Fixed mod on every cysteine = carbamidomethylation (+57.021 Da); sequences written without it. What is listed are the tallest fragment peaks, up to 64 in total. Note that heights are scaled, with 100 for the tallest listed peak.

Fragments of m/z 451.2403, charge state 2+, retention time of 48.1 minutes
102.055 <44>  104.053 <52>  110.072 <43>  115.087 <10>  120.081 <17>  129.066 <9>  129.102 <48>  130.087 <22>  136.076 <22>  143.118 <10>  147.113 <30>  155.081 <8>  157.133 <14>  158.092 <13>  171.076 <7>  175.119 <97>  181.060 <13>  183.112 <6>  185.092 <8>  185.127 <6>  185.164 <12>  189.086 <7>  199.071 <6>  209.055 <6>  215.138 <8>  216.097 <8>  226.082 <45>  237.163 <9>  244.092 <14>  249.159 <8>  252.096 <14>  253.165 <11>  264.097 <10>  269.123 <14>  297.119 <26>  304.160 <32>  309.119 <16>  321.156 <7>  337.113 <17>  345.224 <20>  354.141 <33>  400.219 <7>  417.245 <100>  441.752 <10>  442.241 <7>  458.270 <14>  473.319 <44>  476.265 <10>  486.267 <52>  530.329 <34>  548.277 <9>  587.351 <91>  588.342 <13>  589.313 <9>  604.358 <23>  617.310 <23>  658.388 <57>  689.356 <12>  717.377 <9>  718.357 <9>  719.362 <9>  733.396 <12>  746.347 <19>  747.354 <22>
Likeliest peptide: ENAGLLER
Conf.: very strong, 99%
Modified residues: none
Elemental formula: C37H64N12O14
Theoretical neutral mass: 900.4665 Da
Precursor mass error: -0.5 ppm
Precursor neutral mass: 900.466 Da
Order not fixed by the main ion series: E1-N2
Peak identities: 102.055 a1+, 129.066 internal AG, 158.092 y1-NH3+, 175.119 y1+, 216.097 a2+, 226.082 b2-H2O+, 244.092 b2+, 297.119 b3-H2O+, 304.160 y2+, 354.141 b4-H2O+, 400.219 y3-NH3+, 417.245 y3+, 530.329 y4+, 587.351 y5+, 658.388 y6+
Looks chimeric with: LRSEMEMGLRK [z=3] - 147.113 y1+, 473.319 y4+, 486.267 b4+, 604.358 y5+, 617.310 b5+, 733.396 y6+, 746.347 b6+

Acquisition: Organism of origin: Mus musculus. Digestion enzyme: trypsin.